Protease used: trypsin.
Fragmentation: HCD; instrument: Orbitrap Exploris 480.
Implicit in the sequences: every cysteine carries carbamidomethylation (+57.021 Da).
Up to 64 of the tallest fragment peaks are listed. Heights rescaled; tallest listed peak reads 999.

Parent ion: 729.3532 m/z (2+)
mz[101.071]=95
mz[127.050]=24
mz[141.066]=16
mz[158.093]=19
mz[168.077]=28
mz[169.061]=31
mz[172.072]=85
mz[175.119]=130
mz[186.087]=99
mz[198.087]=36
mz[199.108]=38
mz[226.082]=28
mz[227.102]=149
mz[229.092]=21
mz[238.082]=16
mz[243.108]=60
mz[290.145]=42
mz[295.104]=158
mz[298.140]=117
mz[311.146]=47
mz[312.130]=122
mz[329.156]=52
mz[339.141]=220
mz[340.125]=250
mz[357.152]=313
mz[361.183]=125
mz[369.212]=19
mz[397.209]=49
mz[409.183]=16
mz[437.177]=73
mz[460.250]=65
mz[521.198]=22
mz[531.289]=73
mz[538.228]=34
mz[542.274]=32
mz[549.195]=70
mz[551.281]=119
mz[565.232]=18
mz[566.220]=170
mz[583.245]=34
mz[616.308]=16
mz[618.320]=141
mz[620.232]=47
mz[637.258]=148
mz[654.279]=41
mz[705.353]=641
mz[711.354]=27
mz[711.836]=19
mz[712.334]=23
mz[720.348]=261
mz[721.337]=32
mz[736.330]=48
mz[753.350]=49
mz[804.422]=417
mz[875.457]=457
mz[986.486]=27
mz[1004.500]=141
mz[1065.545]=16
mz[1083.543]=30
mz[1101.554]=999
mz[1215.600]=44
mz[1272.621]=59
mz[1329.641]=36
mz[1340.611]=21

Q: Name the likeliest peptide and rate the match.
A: {"QGGNPEAVSSAVADR": "99%"}

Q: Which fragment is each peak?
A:
y(11): 1101.55
y(7): 705.35
y(9): 875.46
y(8): 804.42
b(4): 357.15
precursor-H2O++: 720.35
b(4)-NH3: 340.13
b(4)-H2O: 339.14
b(6)-NH3: 566.22
int PE: 227.10
b(7)-NH3: 637.26
y(10): 1004.50
y(6): 618.32
y(1): 175.12
y(3): 361.18
y(11)++: 551.28
int PEA: 298.14
b(2): 186.09
a(1): 101.07
int GN: 172.07
y(5): 531.29
b(5)-NH3: 437.18
y(4): 460.25
b(3): 243.11
y(13): 1272.62
a(4): 329.16
int PEAV: 397.21
b(8): 753.35
b(8)-NH3: 736.33
y(12): 1215.60
y(2): 290.15
b(7): 654.28
int PE-CO: 199.11
y(14): 1329.64
b(6): 583.25
y(11)-H2O++: 542.27
b(2)-NH3: 169.06
y(11)-H2O: 1083.54
b(2)-H2O: 168.08
b(3)-NH3: 226.08
y(10)-H2O: 986.49
int GGN: 229.09
a(2): 158.09
b(6)-H2O: 565.23

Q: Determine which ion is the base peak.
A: It is y(11) at m/z 1101.554: the last 11 residues (PEAVSSAVADR), charge 1+.

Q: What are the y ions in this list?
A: y1, y2, y3, y4, y5, y6, y7, y8, y9, y10, y11, y12, y13 and y14.

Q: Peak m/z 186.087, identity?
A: Assignment for m/z 186.087: b(2), i.e. the first 2 residues (QG), charge 1+.